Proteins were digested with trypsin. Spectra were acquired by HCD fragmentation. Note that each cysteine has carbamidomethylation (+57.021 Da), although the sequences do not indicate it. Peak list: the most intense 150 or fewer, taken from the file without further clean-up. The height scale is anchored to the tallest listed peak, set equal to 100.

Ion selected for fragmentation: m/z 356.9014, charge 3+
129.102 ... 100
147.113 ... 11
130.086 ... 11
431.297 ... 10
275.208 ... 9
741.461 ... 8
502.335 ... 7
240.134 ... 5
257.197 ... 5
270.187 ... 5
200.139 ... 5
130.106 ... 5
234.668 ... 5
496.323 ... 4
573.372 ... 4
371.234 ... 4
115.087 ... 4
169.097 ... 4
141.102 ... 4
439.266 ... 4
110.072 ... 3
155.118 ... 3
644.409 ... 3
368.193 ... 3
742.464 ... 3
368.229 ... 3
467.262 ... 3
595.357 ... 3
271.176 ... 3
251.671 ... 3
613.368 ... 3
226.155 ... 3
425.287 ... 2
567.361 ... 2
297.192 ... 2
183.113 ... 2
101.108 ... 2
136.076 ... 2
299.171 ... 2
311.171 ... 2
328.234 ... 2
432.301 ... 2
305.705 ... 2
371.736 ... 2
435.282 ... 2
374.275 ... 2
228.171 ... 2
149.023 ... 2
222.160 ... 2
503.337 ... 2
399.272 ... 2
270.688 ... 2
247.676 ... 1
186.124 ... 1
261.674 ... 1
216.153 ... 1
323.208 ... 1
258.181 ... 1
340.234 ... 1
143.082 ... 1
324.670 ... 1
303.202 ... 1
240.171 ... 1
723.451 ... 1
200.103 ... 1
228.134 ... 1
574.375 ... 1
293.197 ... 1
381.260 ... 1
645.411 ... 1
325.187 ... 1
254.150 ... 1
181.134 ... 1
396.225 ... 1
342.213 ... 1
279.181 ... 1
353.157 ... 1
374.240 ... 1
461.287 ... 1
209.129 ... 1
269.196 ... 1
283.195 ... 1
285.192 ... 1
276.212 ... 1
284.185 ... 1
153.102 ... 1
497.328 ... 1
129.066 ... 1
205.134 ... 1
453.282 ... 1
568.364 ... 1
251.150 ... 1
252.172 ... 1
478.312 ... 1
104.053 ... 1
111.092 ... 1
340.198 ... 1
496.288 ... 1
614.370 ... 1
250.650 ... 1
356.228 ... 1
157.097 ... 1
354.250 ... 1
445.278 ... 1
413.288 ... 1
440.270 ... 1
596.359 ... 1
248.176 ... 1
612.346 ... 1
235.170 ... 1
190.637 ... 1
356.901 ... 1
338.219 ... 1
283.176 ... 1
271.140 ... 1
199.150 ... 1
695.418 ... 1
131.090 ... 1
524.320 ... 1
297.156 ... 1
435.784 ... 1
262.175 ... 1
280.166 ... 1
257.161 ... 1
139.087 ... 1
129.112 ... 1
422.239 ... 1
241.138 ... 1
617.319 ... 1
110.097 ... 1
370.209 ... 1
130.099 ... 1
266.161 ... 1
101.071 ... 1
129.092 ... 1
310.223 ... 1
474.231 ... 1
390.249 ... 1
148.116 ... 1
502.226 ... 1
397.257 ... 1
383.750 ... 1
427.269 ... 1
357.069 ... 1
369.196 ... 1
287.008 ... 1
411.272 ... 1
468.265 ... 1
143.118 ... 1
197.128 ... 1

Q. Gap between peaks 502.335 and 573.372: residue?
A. gap=71.037; residue=alanine (A); residue mass=71.037

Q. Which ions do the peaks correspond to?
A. 147.113 = y1 +K, 275.208 = y2 +K, 374.275 = y3 +V, 431.297 = y4 +G, 216.153 = y4²⁺, 502.335 = y5 +A, 251.671 = y5²⁺, 573.372 = y6 +A, 644.409 = y7 +A, 741.461 = y8 +P, 371.234 = y8²⁺, 435.282 = y9²⁺ +K, 200.139 = b2 +AK, 328.234 = b3 +K, 425.287 = b4 +P, 496.323 = b5 +A, 567.361 = b6 +A, 284.185 = b6²⁺, 695.418 = b8 +AG, 129.102 = y1-H2O, 130.086 = y1-NH3, 257.197 = y2-H2O, 258.181 = y2-NH3, 413.288 = y4-H2O, 183.113 = b2-NH3, 310.223 = b3-H2O, 478.312 = b5-H2O, 453.282 = b10-NH3²⁺, 356.901 = prec³⁺, 200.103 = int AAG, 228.134 = int AGV, 240.134 = int PAA, 271.140 = int AAAG, 285.192 = int GVK, 297.192 = int KPA, 299.171 = int AAGV, 311.171 = int PAAA, 354.250 = int KKP, 356.228 = int AGVK, 368.193 = int PAAAG, 368.229 = int KPAA, 467.262 = int PAAAGV, 101.108 = imm. K, 131.090 = y1-NH3+i, 148.116 = y1+i, 241.138 = int PAA+i, 252.172 = y5²⁺+i, 276.212 = y2+i, 369.196 = int PAAAG+i, 371.736 = y8²⁺+i, 432.301 = y4+i, 435.784 = y9²⁺+i, 468.265 = int PAAAGV+i, 497.328 = b5+i, 503.337 = y5+i, 568.364 = b6+i, 574.375 = y6+i, 645.411 = y7+i, 742.464 = y8+i

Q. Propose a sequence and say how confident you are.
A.
#1 AKKPAAAGVKK | 0.99

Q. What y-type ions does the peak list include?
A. y1, y2, y3, y4, y5, y6, y7, y8 and y9.

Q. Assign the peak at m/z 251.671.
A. m/z 251.671 is due to y5²⁺, that is, the last 5 residues (AGVKK), charge 2+.

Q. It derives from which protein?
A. Histone H1.5 (H1-5, P43276), residues 156 to 166; number of other genes with the same peptide: 1.